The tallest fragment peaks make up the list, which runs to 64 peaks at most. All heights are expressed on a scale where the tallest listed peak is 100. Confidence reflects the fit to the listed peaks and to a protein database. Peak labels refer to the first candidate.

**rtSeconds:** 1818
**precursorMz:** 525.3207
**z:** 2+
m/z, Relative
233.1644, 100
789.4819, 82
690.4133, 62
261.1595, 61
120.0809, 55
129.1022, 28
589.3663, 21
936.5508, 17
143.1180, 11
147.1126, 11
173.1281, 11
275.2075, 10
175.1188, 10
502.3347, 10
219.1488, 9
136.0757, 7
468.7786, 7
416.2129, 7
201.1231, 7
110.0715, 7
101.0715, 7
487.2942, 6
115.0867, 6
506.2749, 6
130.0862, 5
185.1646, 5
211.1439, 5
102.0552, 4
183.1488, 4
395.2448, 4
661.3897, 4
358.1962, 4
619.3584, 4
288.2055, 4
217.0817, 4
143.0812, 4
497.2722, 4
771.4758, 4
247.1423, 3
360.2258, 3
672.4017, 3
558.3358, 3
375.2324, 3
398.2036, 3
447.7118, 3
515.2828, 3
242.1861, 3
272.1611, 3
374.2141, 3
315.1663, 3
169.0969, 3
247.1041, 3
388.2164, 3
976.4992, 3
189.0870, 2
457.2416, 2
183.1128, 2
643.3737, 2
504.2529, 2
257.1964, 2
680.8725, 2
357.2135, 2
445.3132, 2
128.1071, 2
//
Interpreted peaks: y1 +K at 147.1126, y2 +K at 275.2075, y4 +GL at 445.3132, y5 +G at 502.3347, y6 +S at 589.3663, y7 +T at 690.4133, y8 +V at 789.4819, y8²⁺ at 395.2448, y9 +F at 936.5508, y9²⁺ at 468.7786, b2 +LF at 261.1595, b3 +V at 360.2258, y1-H2O at 129.1022, y1-NH3 at 130.0862, y2-H2O at 257.1964, y7-H2O at 672.4017, y8-H2O at 771.4758, a2 at 233.1644, internal VT-CO at 173.1281, internal VT-H2O at 183.1128, internal TS at 189.0870, internal VT at 201.1231, internal FV-CO at 219.1488, internal LK at 242.1861, internal FV at 247.1423, internal SGGL at 315.1663, immonium F at 120.0809
Best candidate: LFVTSGGLKK (prob. 99%)
Mods: none; Formula: C49H84N12O13; Error: -1.2 ppm; Bond coverage: 8 of 9; Protein match: Sperm-associated antigen 6 (SPAG6, O75602); Position in protein: 449-458

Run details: The sample under study is from Homo sapiens. Conditions of this sample: material: ejaculated spermatozoa. enzyme=trypsin. The method of fragmentation was HCD.